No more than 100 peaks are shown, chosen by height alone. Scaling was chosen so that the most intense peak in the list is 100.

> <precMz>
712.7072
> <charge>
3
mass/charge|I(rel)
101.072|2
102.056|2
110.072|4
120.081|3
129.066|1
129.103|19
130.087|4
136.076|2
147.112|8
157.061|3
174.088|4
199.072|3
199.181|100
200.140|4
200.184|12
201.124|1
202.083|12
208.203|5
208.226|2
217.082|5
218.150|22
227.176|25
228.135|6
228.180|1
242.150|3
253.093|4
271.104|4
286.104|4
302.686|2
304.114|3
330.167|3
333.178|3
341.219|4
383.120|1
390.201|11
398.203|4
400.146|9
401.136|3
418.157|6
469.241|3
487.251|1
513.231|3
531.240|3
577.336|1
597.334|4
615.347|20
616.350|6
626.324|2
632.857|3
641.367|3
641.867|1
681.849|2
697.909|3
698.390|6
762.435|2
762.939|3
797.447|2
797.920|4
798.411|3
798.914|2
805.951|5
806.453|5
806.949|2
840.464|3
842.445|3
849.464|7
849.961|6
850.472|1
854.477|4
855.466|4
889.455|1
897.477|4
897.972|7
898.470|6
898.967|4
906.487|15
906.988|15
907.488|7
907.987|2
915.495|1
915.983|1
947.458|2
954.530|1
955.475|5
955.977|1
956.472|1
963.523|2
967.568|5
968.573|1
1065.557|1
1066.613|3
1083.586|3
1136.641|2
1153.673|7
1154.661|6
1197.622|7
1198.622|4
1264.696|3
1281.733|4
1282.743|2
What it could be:
1) LINSSEIQSVLRT[Phospho]PKGDAK (0.98)
Chemical formula: C88H155N26O33P; Error: +0.5 ppm; Explained intensity: 77%; Cleavages seen: 9 of 18; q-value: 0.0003; Protein: 60S ribosomal protein L4-A (NCU03757, Q1K7B7); Position in protein: 288-306; Measured neutral mass: 2135.100 Da; Order not shown by the fragments: S4-Q8, S9-V10, L11-T13, P14-K15
Fragment ions:
- imm(Q), 101.072
- imm(E), 102.056
- y1-H2O, 129.103
- y1-NH3, 130.087
- y1, 147.112
- internal NS-CO, 174.088
- internal SE-H2O, 199.072
- a2, 199.181
- y2-H2O, 200.140
- a2 13C, 200.184
- y2-NH3, 201.124
- internal NS, 202.083
- internal SE, 217.082
- y2, 218.150
- b2, 227.176
- internal IN, 228.135
- b2 13C, 228.180
- internal IQ, 242.150
- internal SSE-H2O, 286.104
- internal SSE, 304.114
- internal SEI, 330.167
- y3, 333.178
- b3, 341.219
- y4, 390.201
- internal PKGD, 398.203
- internal NSSE, 418.157
- internal PKGDA, 469.241
- y11-H3PO4^2, 577.336
- y6-H2O, 597.334
- y6, 615.347
- y6 13C, 616.350
- y11^2, 626.324
- y12-H3PO4^2, 641.367
- y12-H3PO4^2 13C, 641.867
- y12-NH3^2, 681.849
- y13-H3PO4^2, 697.909
- y7-H3PO4, 698.390
- y14-H3PO4^2, 762.435
- y14-H3PO4^2 13C, 762.939
- y15-H3PO4^2, 805.951
- y15-H3PO4^2 13C, 806.453
- y15-H3PO4^2 13C2, 806.949
- y16-H3PO4^2, 849.464
- y16-H3PO4^2 13C, 849.961
- y8-H3PO4, 854.477
- y16-H2O^2, 889.455
- y17-H3PO4^2, 906.487
- y17-H3PO4^2 13C, 906.988
- y17-H3PO4^2 13C2, 907.488
- y17-H3PO4^2 13C3, 907.987
- y17^2, 955.475
- y17^2 13C, 955.977
- y17^2 13C2, 956.472
- y9-H3PO4, 967.568
- y9-H3PO4 13C, 968.573
- y9, 1065.557
- y11-H3PO4, 1153.673
- y12-H3PO4, 1281.733
- y12-H3PO4 13C, 1282.743

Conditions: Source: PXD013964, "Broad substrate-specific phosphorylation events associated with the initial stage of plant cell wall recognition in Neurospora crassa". organism=Neurospora crassa. The sample: strain: FGSC 2489; genotype: wild type; medium: Vogel's salts, pre-grown on 2% sucrose; treatment: D-glucose; dose: 2 mM; time: 2 minute; extract: IMAC phosphopeptide enrichment. Protein cleavage by trypsin. Instrument: Q Exactive.